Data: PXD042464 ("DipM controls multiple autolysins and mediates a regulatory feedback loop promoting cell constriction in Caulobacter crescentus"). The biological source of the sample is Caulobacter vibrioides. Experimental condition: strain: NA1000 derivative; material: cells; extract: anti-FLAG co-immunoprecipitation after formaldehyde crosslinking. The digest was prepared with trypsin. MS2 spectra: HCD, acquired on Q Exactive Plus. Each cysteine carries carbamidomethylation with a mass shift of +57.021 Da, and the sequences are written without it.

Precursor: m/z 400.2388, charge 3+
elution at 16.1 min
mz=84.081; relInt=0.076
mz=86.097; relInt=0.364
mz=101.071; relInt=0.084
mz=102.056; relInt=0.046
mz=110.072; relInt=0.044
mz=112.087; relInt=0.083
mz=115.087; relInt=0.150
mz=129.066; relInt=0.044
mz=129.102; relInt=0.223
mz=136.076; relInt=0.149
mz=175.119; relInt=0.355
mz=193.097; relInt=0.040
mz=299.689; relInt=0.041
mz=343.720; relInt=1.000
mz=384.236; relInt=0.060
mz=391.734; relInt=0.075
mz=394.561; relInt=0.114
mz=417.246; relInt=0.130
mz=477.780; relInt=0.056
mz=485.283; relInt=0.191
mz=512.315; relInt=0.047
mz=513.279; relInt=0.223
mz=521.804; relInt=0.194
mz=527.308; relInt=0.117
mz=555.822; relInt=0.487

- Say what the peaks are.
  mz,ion
175.119,y1
417.246,y3
343.720,y5^2+
129.066,b2
384.236,b4
513.279,b5
391.734,b7^2+
477.780,y7-NH3^2+
527.308,y8-NH3^2+
555.822,y9-NH3^2+
101.071,a2
485.283,a5
394.561,prec-NH3^3+
86.097,Imm-L/I
102.056,Imm-E
112.087,Imm-R-NH3

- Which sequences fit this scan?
  AGVREIRLER
Match probability: 99%
Other contenders: none close